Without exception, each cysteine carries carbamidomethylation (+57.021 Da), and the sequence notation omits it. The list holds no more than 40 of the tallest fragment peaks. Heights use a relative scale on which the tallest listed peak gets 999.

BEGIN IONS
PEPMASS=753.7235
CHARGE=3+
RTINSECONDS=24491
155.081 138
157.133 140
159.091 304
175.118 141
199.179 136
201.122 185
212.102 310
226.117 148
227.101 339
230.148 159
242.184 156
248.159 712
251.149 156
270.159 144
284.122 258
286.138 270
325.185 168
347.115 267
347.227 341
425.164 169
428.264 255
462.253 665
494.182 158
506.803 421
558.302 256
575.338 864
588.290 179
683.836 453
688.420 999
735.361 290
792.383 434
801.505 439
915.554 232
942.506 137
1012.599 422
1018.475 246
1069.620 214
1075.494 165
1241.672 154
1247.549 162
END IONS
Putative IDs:
1) KIWCFGPEGN[+0.9840]GPNLLIDVTK | high, 98%
Modifications: deamidation on N10
Error: +3.6 ppm
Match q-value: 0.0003
Protein: Tr-type G domain-containing protein (TRIADDRAFT_37398, B3RSP1)
Residues: 618-637
Residues whose order the peaks leave open: K1-I2, P7-E8, T19-K20
What each peak is:
m/z 688.420: y6
m/z 575.338: y5
m/z 248.159: y2
m/z 462.253: y4
m/z 801.505: y7
m/z 792.383: b6
m/z 1012.599: y9
m/z 506.803: y9++
m/z 347.227: y3
m/z 227.101: internal PE
m/z 212.102: internal PN
m/z 159.091: imm. W
m/z 735.361: b5
m/z 286.138: b4-NH3++
m/z 347.115: internal WC
m/z 284.122: internal GPE
m/z 428.264: b3
m/z 1018.475: b8
m/z 915.554: y8
m/z 1069.620: y10
m/z 201.122: internal VT
m/z 588.290: b4
m/z 325.185: internal PNL
m/z 1075.494: b9
m/z 1247.549: b11
m/z 230.148: y2-H2O
m/z 494.182: internal WCF
m/z 242.184: b2
m/z 1241.672: y12
m/z 155.081: internal GP

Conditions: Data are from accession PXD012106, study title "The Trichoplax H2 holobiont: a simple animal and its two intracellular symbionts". Species sampled: Trichoplax sp. H2. Conditions of this sample: material: whole animals. Digestion enzyme: trypsin. MS/MS on Q Exactive, fragmentation by HCD.